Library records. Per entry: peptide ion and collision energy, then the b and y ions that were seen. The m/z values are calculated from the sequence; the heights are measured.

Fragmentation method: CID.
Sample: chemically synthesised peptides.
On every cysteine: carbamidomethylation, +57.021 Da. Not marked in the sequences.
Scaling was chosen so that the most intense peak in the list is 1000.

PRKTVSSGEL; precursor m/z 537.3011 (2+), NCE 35
m=254.161 i=60 [b2],
m=318.166 i=30 [y3],
m=335.206 i=30 [b6++],
m=378.722 i=50 [b7++],
m=382.256 i=60 [b3],
m=405.198 i=40 [y4],
m=407.233 i=50 [b8++],
m=471.754 i=1000 [b9++],
m=483.304 i=30 [b4],
m=488.775 i=20 [y9++],
m=492.230 i=90 [y5],
m=582.372 i=180 [b5],
m=591.298 i=20 [y6],
m=669.404 i=80 [b6],
m=692.346 i=20 [y7],
m=756.436 i=50 [b7],
m=813.458 i=100 [b8],
m=820.441 i=30 [y8],
m=942.500 i=40 [b9]

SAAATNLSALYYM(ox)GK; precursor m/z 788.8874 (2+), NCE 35
m=230.114 i=30 [b3],
m=301.151 i=50 [b4],
m=351.170 i=150 [y3],
m=402.198 i=50 [b5],
m=431.212 i=10 [y7++],
m=514.233 i=650 [y4],
m=516.241 i=80 [b6],
m=531.270 i=20 [y9++],
m=588.292 i=20 [y10++],
m=629.325 i=290 [b7],
m=638.816 i=60 [y11++],
m=674.334 i=80 [y12++],
m=677.296 i=860 [y5],
m=709.853 i=90 [y13++],
m=716.357 i=160 [b8],
m=745.371 i=60 [y14++],
m=861.417 i=420 [y7],
m=900.479 i=220 [b10],
m=948.450 i=1000 [y8],
m=1061.534 i=280 [y9],
m=1063.542 i=200 [b11],
m=1175.577 i=240 [y10],
m=1226.605 i=60 [b12],
m=1276.624 i=200 [y11],
m=1347.661 i=50 [y12],
m=1373.641 i=60 [b13],
m=1418.698 i=10 [y13],
m=1430.662 i=20 [b14]

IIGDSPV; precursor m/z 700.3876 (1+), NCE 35
m=215.139 i=140 [y2],
m=227.175 i=30 [b2],
m=284.197 i=60 [b3],
m=302.171 i=180 [y3],
m=399.224 i=100 [b4],
m=417.198 i=20 [y4],
m=474.219 i=190 [y5],
m=486.256 i=1000 [b5],
m=583.309 i=210 [b6],
m=587.304 i=80 [y6]

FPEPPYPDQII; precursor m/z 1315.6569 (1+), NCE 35
m=585.324 i=70 [y5],
m=731.340 i=160 [b6],
m=748.388 i=20 [y6],
m=828.393 i=10 [b7],
m=845.440 i=40 [y7],
m=942.493 i=1000 [y8],
m=943.420 i=180 [b8],
m=1071.478 i=70 [b9],
m=1168.589 i=20 [y10],
m=1184.562 i=240 [b10]

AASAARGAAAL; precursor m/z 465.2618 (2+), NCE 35
m=132.102 i=20 [y1],
m=143.081 i=50 [b2],
m=203.139 i=210 [y2],
m=230.114 i=30 [b3],
m=274.176 i=130 [y3],
m=301.151 i=20 [b4],
m=328.677 i=20 [b8++],
m=350.709 i=70 [y8++],
m=364.196 i=340 [b9++],
m=372.188 i=40 [b5],
m=394.225 i=260 [y9++],
m=399.714 i=1000 [b10++],
m=402.235 i=50 [y5],
m=429.743 i=20 [y10++],
m=528.289 i=110 [b6],
m=558.336 i=80 [y6],
m=585.310 i=30 [b7],
m=629.373 i=160 [y7],
m=656.347 i=350 [b8],
m=700.410 i=50 [y8],
m=727.385 i=610 [b9],
m=787.442 i=180 [y9],
m=798.422 i=410 [b10]

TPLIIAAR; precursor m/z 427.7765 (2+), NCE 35
m=175.119 i=170 [y1],
m=199.108 i=360 [b2],
m=215.642 i=20 [y4++],
m=246.156 i=110 [y2],
m=272.184 i=20 [y5++],
m=312.192 i=610 [b3],
m=317.193 i=350 [y3],
m=328.726 i=150 [y6++],
m=377.253 i=1000 [y7++],
m=430.277 i=60 [y4],
m=538.360 i=120 [b5],
m=543.361 i=760 [y5],
m=609.397 i=40 [b6],
m=656.445 i=610 [y6],
m=680.434 i=20 [b7],
m=753.498 i=30 [y7]

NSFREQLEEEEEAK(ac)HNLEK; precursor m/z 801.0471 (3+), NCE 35
m=252.145 i=50 [y4++],
m=276.155 i=100 [y2],
m=317.651 i=40 [b5++],
m=320.674 i=20 [y5++],
m=349.151 i=30 [b3],
m=381.680 i=110 [b6++],
m=389.239 i=190 [y3],
m=405.727 i=50 [y6++],
m=438.222 i=80 [b7++],
m=441.246 i=220 [y7++],
m=502.743 i=70 [b8++],
m=503.282 i=430 [y4],
m=505.252 i=120 [b4],
m=505.767 i=100 [y8++],
m=567.265 i=160 [b9++],
m=570.288 i=230 [y9++],
m=631.786 i=220 [b10++],
m=634.294 i=240 [b5],
m=640.341 i=800 [y5],
m=696.307 i=190 [b11++],
m=699.331 i=310 [y11++],
m=760.829 i=160 [b12++],
m=762.353 i=410 [b6],
m=763.852 i=280 [y12++],
m=810.447 i=390 [y6],
m=820.394 i=50 [y13++],
m=875.437 i=580 [b7],
m=881.484 i=670 [y7],
m=884.423 i=50 [y14++],
m=948.945 i=110 [y15++],
m=949.929 i=580 [b15++],
m=1004.480 i=560 [b8],
m=1006.951 i=1000 [b16++],
m=1010.527 i=580 [y8],
m=1026.995 i=70 [y16++],
m=1063.493 i=570 [b17++],
m=1100.529 i=160 [y17++],
m=1128.014 i=960 [b18++],
m=1133.522 i=380 [b9],
m=1139.569 i=350 [y9],
m=1144.046 i=30 [y18++],
m=1262.565 i=330 [b10],
m=1268.612 i=180 [y10],
m=1391.607 i=100 [b11],
m=1397.654 i=90 [y11],
m=1520.650 i=130 [b12],
m=1526.697 i=30 [y12],
m=1591.687 i=120 [b13],
m=1761.793 i=70 [b14]

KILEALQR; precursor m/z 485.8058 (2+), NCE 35
m=175.119 i=40 [y1],
m=242.186 i=80 [b2],
m=303.178 i=40 [y2],
m=355.270 i=50 [b3],
m=416.262 i=70 [y3],
m=421.758 i=20 [y7++],
m=555.350 i=20 [b5],
m=616.341 i=300 [y5],
m=668.434 i=30 [b6],
m=729.425 i=1000 [y6],
m=796.493 i=30 [b7],
m=842.509 i=520 [y7]

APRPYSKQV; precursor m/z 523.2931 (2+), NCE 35
m=246.145 i=100 [y2],
m=325.198 i=60 [b3],
m=374.240 i=20 [y3],
m=400.724 i=70 [b7++],
m=439.248 i=30 [y7++],
m=461.272 i=20 [y4],
m=464.754 i=890 [b8++],
m=487.775 i=30 [y8++],
m=585.314 i=70 [b5],
m=672.346 i=90 [b6],
m=721.388 i=50 [y6],
m=800.441 i=1000 [b7]

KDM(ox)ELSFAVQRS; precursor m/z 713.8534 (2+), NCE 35
m=244.129 i=80 [b2],
m=262.151 i=60 [y2],
m=354.195 i=10 [y6++],
m=390.210 i=280 [y3],
m=391.165 i=50 [b3],
m=397.711 i=10 [y7++],
m=454.253 i=20 [y8++],
m=469.718 i=20 [b8++],
m=489.278 i=310 [y4],
m=518.775 i=80 [y9++],
m=519.252 i=70 [b9++],
m=520.207 i=100 [b4],
m=560.315 i=430 [y5],
m=583.282 i=50 [b10++],
m=592.292 i=50 [y10++],
m=633.291 i=210 [b5],
m=649.806 i=30 [y11++],
m=661.332 i=890 [b11++],
m=707.383 i=350 [y6],
m=720.323 i=10 [b6],
m=794.416 i=1000 [y7],
m=867.392 i=80 [b7],
m=907.500 i=610 [y8],
m=938.429 i=150 [b8],
m=1036.542 i=270 [y9],
m=1037.497 i=220 [b9],
m=1165.556 i=80 [b10],
m=1183.578 i=260 [y10],
m=1298.604 i=480 [y11]

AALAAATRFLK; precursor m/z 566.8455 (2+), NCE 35
m=256.166 i=280 [b3],
m=260.197 i=100 [y2],
m=327.203 i=190 [b4],
m=332.711 i=20 [y5++],
m=363.716 i=160 [b8++],
m=368.229 i=50 [y6++],
m=398.240 i=170 [b5],
m=403.748 i=140 [y7++],
m=407.265 i=160 [y3],
m=437.251 i=110 [b9++],
m=439.266 i=580 [y8++],
m=469.277 i=110 [b6],
m=493.793 i=120 [b10++],
m=495.808 i=800 [y9++],
m=531.327 i=320 [y10++],
m=664.414 i=480 [y5],
m=726.426 i=300 [b8],
m=735.451 i=670 [y6],
m=806.488 i=1000 [y7],
m=873.494 i=340 [b9],
m=877.525 i=490 [y8],
m=986.578 i=590 [b10],
m=990.609 i=80 [y9]

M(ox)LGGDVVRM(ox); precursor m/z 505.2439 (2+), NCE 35
m=166.053 i=60 [y1],
m=261.127 i=230 [b2],
m=318.148 i=70 [b3],
m=322.154 i=270 [y2],
m=375.170 i=30 [b4],
m=421.223 i=210 [y3],
m=422.721 i=230 [b8++],
m=431.726 i=170 [y8++],
m=490.197 i=190 [b5],
m=520.291 i=130 [y4],
m=589.265 i=80 [b6],
m=635.318 i=70 [y5],
m=688.333 i=120 [b7],
m=692.340 i=170 [y6],
m=749.361 i=1000 [y7],
m=844.435 i=130 [b8],
m=862.445 i=60 [y8]